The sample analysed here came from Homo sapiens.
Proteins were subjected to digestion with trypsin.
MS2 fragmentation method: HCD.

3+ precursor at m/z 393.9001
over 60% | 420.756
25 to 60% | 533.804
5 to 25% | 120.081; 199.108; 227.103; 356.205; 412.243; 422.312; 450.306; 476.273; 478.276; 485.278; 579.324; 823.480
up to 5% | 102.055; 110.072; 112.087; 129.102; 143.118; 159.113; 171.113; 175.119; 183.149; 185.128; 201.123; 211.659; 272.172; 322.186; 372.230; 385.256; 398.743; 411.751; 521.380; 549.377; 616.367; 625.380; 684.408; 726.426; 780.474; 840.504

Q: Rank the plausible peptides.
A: LPEPTTRLPR [very strong]

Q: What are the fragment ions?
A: 102.055: imm E | 112.087: imm R-NH3 | 171.113: int(PT-CO) | 175.119: y1 | 183.149: a2 | 199.108: int(PT) | 227.103: int(PE) | 272.172: y2 | 356.205: y9^3 | 372.230: y6^2 | 385.256: y3 | 411.751: y7-H2O^2 | 412.243: y7-NH3^2 | 420.756: y7^2 | 476.273: y8-H2O^2 | 485.278: y8^2 | 533.804: y9^2 | 625.380: y5-NH3 | 726.426: y6-NH3 | 823.480: y7-NH3 | 840.504: y7